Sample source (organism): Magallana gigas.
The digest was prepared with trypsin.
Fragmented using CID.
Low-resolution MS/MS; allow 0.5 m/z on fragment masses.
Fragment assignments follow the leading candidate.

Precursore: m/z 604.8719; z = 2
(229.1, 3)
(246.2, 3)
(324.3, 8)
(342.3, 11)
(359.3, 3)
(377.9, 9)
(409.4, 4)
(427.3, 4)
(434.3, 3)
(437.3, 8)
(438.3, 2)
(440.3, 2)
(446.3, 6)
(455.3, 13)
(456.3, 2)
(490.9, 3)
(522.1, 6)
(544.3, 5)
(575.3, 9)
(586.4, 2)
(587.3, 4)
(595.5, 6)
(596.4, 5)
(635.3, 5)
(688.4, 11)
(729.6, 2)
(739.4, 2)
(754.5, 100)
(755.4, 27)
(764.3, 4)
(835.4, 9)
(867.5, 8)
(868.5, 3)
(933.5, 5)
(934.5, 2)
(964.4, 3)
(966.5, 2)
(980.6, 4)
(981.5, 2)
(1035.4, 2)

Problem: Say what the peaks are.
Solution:
mz,ion
754.5,y7
755.4,y7 isotope
455.3,b4
342.3,b3
377.9,y7(2+)
437.3,b4-H2O
867.5,y8
324.3,b3-H2O
544.3,y5
980.6,y9
427.3,a4
490.9,y9(2+)
434.3,y8(2+)
246.2,y2
359.3,y3
868.5,y8 isotope
981.5,y9 isotope
456.3,b4 isotope
438.3,b4-H2O isotope

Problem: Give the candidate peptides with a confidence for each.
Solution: EVLLPLGQLAR - very high, 99%

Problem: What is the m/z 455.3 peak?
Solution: m/z 455.3 corresponds to b4, i.e. the first 4 residues (EVLL), charge 1+.

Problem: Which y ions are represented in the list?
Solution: y2, y3, y5, y7, y8 and y9.

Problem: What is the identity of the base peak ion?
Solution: For m/z 754.5, the assignment is y7: the last 7 residues (PLGQLAR), charge 1+.